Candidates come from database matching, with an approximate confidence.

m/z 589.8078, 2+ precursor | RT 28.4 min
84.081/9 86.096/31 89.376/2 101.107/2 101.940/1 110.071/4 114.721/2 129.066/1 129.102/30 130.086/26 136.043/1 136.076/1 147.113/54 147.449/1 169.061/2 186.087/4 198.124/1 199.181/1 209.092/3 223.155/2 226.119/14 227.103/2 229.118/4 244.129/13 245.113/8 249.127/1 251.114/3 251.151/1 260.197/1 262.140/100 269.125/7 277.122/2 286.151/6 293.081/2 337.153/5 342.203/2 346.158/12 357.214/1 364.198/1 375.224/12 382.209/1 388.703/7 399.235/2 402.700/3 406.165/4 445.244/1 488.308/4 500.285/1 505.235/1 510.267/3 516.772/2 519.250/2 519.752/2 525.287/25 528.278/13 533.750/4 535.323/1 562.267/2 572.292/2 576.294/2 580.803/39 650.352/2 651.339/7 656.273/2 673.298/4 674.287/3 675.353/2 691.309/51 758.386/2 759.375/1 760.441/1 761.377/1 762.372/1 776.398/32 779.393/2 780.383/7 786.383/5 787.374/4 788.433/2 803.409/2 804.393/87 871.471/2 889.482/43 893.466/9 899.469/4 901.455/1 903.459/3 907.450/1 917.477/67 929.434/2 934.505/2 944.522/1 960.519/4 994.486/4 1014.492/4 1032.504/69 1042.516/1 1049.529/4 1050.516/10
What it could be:
#1 ERIEM[Dioxidation]LIDK: 90%
Modifications: dioxidation on M5 | Chemical formula: C49H87N13O18S | Mass error: -0.2 ppm | Explained intensity: 87% | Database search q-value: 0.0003 | Neutral mass: 1177.601 Da | Order taken from the database: none
Assignments: 84.081: imm(K-17), 86.096: imm(L/I), 101.107: imm(K), 129.102: y1-18, 130.086: y1-17, 147.113: y1, 229.118: ID internal, 244.129: y2-18, 245.113: y2-17, 249.127: M[Dioxidation]L-28 internal, 262.140: y2, 269.125: b2-17, 277.122: M[Dioxidation]L internal, 286.151: b2, 293.081: EM[Dioxidation] internal, 337.153: b5-18^2+, 342.203: LID internal, 346.158: b5^2+, 357.214: y3-18, 375.224: y3, 382.209: b3-17, 399.235: b3, 402.700: b6^2+, 406.165: IEM[Dioxidation] internal, 488.308: y4, 500.285: a4, 505.235: M[Dioxidation]LID internal, 510.267: b4-18, 516.772: y8-17^2+, 519.250: IEM[Dioxidation]L internal, 525.287: y8^2+, 528.278: b4, 562.267: RIEM[Dioxidation] internal, 580.803: prec-18^2+, 651.339: y5, 673.298: b5-18, 674.287: b5-17, 691.309: b5, 762.372: y6-18, 776.398: a6, 780.383: y6, 786.383: b6-18, 787.374: b6-17, 804.393: b6, 889.482: a7, 893.466: y7, 899.469: b7-18, 917.477: b7, 1014.492: b8-18, 1032.504: b8

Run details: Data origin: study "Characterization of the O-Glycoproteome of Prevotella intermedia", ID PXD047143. The analysed material came from Prevotella intermedia ATCC 25611 = DSM 20706. The sample: strain: ATCC 25611. Proteolysis: trypsin. The mass spectrometer used was Orbitrap Fusion Lumos, with HCD as the fragmentation method.